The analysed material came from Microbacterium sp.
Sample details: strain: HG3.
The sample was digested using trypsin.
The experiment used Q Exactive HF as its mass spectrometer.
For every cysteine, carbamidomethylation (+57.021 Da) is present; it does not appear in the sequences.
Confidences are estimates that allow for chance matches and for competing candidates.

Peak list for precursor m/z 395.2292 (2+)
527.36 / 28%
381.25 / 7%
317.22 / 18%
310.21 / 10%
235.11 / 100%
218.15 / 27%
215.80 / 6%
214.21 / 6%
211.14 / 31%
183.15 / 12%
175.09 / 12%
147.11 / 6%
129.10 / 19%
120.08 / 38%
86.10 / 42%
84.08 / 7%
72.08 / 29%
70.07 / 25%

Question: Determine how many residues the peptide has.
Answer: Residue count: 7.

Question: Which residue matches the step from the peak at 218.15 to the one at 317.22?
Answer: The match is valine (V): gap 99.07, residue mass 99.07.

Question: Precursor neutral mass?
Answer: 788.444 Da [(m/z − 1.00728) × 2].

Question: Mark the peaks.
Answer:
| m/z | ion |
|---|---|
| 235.11 | a2 |
| 86.10 | immonium L/I |
| 120.08 | immonium F |
| 211.14 | int(PL) |
| 72.08 | immonium V |
| 527.36 | y5 |
| 218.15 | y2 |
| 70.07 | immonium P |
| 129.10 | y1-H2O |
| 317.22 | y3 |
| 183.15 | int(PL-CO) |
| 310.21 | int(PLV) |
| 381.25 | int(PLVA) |
| 84.08 | immonium K-NH3 |
| 147.11 | y1 |

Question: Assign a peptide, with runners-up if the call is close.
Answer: DFPLVAK
Confidence: 0.98

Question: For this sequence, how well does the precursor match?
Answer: The computed m/z is 395.2289; the error is therefore +0.8 ppm.

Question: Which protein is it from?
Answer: Glucose-6-phosphate dehydrogenase (zwf, A0ACD4BAP3, Microbacterium maritypicum), residues 146 to 152.

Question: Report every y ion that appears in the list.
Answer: y1, y2, y3 and y5.